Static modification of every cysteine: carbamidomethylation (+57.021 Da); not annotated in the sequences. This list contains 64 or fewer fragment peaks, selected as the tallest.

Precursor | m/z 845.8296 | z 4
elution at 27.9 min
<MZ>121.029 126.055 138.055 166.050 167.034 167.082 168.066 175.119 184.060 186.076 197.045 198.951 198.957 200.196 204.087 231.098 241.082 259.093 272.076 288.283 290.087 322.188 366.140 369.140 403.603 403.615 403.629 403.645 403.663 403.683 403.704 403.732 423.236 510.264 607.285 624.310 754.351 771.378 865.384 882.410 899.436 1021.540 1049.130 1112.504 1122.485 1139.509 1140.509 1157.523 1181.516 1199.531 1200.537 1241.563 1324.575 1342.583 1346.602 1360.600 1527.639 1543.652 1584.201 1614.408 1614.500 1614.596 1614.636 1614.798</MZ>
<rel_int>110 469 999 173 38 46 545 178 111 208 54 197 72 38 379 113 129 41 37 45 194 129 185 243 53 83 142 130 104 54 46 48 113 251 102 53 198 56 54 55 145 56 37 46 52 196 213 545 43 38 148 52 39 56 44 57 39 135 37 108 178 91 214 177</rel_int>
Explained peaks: 175.119 y1+, 322.188 y2+, 423.236 y3+, 510.264 y4+, 624.310 y5+, 771.378 y6+, 899.436 y7+, 259.093 b2+, 607.285 y5-NH3+, 754.351 y6-NH3+, 882.410 y7-NH3+, 241.082 b2-H2O+, 369.140 b3-H2O+, 231.098 a2+, 138.055 oxonium HexNAc fragment, 168.066 oxonium HexNAc-2H2O, 186.076 oxonium HexNAc-H2O, 204.087 oxonium HexNAc, 366.140 oxonium HexHexNAc, 1157.523 Y0+, 1360.600 Y1+
Leading candidate: EEQFNSTFR plus an N-glycan near 2222 Da; its composition is open, taking the precursor as the M+1 isotope peak (strong)
Neutral mass: 3379.289 Da

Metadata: organism=Homo sapiens. Experimental condition: strain: U2OS expressing HA-RelA; material: HA-RelA immunoprecipitate from cell lysate; genotype: stable HA-RelA expression; extract: TiO2 phosphopeptide enrichment; medium: DMEM with 10% fetal bovine serum. Protease for the digest: trypsin. The instrument in this experiment was Q Exactive HF; ions were fragmented by CID.